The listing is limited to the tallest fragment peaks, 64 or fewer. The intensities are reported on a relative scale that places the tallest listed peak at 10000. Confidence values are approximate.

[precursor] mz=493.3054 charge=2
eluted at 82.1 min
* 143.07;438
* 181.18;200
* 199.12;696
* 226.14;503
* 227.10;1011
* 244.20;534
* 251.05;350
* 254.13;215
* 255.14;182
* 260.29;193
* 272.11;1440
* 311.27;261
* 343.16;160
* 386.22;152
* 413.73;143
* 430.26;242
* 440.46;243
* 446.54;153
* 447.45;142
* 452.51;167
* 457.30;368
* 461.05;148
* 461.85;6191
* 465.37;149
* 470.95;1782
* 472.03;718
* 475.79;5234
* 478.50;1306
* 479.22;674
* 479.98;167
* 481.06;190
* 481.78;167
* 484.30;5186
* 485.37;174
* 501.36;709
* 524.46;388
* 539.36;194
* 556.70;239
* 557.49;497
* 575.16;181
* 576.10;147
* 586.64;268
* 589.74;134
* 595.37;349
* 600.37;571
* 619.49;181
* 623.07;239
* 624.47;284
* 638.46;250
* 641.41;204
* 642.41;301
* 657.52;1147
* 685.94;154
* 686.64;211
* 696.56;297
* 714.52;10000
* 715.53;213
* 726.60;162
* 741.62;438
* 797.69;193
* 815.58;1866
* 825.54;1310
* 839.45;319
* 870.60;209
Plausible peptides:
1. [+57.0215]-LTGGVAGLLK [moderate, 80%]
Neutral mass: 984.596 Da
Identified fragments:
mz,ion
143.07,a1
244.20,a2
254.13,b2-H2O
272.11,b2
311.27,b3-H2O
430.26,y4
457.30,a5
484.30,precursor-H2O(2+)
501.36,y5
595.37,b7-H2O
600.37,y6
657.52,y7
714.52,y8
715.53,y8 M+1
815.58,y9
839.45,b9

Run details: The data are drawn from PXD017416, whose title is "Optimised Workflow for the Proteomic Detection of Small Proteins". Species: Bacillus subtilis subsp. subtilis str. 168. The digestion used trypsin. Fragmentation: CID. Fragment tolerance: 0.5 m/z.